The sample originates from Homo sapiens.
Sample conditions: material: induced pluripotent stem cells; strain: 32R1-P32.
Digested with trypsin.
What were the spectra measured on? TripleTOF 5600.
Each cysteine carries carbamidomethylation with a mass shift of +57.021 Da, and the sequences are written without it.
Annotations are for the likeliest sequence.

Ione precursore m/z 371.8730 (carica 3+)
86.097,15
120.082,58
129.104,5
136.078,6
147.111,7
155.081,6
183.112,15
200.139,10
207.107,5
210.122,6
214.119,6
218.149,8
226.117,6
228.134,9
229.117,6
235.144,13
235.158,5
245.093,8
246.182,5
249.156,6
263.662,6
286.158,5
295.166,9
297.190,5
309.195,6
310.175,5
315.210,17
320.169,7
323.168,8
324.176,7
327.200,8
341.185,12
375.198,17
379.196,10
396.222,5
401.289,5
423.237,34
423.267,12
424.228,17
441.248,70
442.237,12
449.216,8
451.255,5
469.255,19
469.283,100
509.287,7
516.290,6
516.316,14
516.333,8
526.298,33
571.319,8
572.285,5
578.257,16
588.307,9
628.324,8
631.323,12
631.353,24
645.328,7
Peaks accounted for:
| m/z | ion |
|---|---|
| 120.082 | imm. F |
| 147.111 | y1+ |
| 155.081 | internal-GP |
| 200.139 | a2+ |
| 210.122 | b2-H2O+ |
| 214.119 | internal-VN |
| 218.149 | y2+ |
| 226.117 | internal-GPA |
| 228.134 | b2+ |
| 235.144 | y5++ |
| 297.190 | y3-H2O+ |
| 309.195 | b3-H2O+ |
| 310.175 | b3-NH3+ |
| 323.168 | internal-PGPA |
| 327.200 | b3+ |
| 423.237 | b4-H2O+ |
| 441.248 | b4+ |
| 469.283 | y5+ |
| 526.298 | y6+ |
| 588.307 | b5+ |
| 645.328 | b6+ |
Peptide: QVVNFGPGPAK
Reliability: 99%
Modified residues: none; Theoretical neutral mass: 1112.5978 Da; Error: -0.6 ppm; Intensity explained: 54%; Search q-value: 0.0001; Protein: Phosphoserine aminotransferase (PSAT1, Q9Y617); Position in protein: 6-16; Observed mass: 1112.597 Da; Order taken from the database: Q1-V2, P7-P9